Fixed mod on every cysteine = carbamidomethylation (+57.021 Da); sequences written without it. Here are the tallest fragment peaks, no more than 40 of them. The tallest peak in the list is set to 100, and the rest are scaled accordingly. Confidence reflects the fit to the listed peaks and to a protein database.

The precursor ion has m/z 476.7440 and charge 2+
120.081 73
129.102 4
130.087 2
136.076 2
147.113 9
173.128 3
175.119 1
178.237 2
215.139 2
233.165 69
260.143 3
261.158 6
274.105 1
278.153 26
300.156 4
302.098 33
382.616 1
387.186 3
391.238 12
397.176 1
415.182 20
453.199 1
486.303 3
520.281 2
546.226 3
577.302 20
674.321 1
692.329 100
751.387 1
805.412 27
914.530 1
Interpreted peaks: y1 at 147.113, y2 at 278.153, y3 at 391.238, y4 at 520.281, y5 at 577.302, y6 at 692.329, y7 at 805.412, b2 at 261.158, y1-H2O at 129.102, y1-NH3 at 130.087, y2-H2O at 260.143, y6-H2O at 674.321, a2 at 233.165, internal-GEI at 300.156, internal-DGE at 302.098, internal-IDGE at 415.182, imm(F) at 120.081
Leading candidate: FIDGEIMK 99%
PTMs: none
Precursor error: -0.1 ppm
Matched intensity: 94%
Backbone bonds with an ion: 7 of 7
Residues the ladder does not order: none

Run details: Species in the dataset: Spodoptera frugiperda and Trichoplusia ni. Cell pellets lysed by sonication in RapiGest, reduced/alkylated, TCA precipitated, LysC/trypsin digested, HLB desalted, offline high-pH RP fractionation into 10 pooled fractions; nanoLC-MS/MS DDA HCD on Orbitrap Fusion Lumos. Sample details: strain: High Five; material: cells; extract: tryptic peptides, high pH reversed-phase prefractionated; method: MaxQuant Andromeda peak list, HCD FTMS. For digestion, trypsin was used. The peak lists were processed by MaxQuant, which moves fragments of known charge to their 1+ m/z.